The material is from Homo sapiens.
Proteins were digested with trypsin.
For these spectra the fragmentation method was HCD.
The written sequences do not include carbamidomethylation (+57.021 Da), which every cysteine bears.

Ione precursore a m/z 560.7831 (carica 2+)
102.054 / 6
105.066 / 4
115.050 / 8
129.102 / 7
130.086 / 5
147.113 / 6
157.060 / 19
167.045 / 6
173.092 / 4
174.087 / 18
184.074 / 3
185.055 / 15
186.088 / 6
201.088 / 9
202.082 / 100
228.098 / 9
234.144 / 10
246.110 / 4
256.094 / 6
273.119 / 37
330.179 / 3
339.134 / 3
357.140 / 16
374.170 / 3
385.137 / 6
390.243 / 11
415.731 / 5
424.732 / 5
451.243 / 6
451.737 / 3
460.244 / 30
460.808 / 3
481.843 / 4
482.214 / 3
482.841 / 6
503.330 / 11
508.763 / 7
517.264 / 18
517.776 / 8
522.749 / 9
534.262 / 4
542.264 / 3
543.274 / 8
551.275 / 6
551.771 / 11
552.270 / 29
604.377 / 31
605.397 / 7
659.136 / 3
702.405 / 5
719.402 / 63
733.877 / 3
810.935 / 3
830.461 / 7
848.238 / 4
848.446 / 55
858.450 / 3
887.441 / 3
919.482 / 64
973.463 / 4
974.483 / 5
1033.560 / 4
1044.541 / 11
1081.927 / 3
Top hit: SNAEDTLRSK (confident)
Modifications: none; Monoisotopic mass: 1119.5520 Da; Error: -0.3 ppm; Backbone bonds with an ion: 9 of 9; Protein: Plectin (PLEC, Q15149); Residues: 2090-2099; Precursor neutral mass: 1119.552 Da
Matched peaks: 102.054 (imm. E); 129.102 (y1-H2O); 130.086 (y1-NH3); 147.113 (y1); 173.092 (int(AE-CO)); 174.087 (a2); 184.074 (b2-H2O); 185.055 (b2-NH3); 186.088 (int(NA)); 201.088 (int(AE)); 202.082 (b2); 234.144 (y2); 256.094 (b3-NH3); 273.119 (b3); 385.137 (b4-NH3); 390.243 (y3); 451.243 (y8-H2O^2); 451.737 (y8-NH3^2); 460.244 (y8^2); 503.330 (y4); 517.264 (y9^2); 551.771 (prec-H2O^2); 552.270 (prec-NH3^2); 604.377 (y5); 719.402 (y6); 848.446 (y7); 919.482 (y8)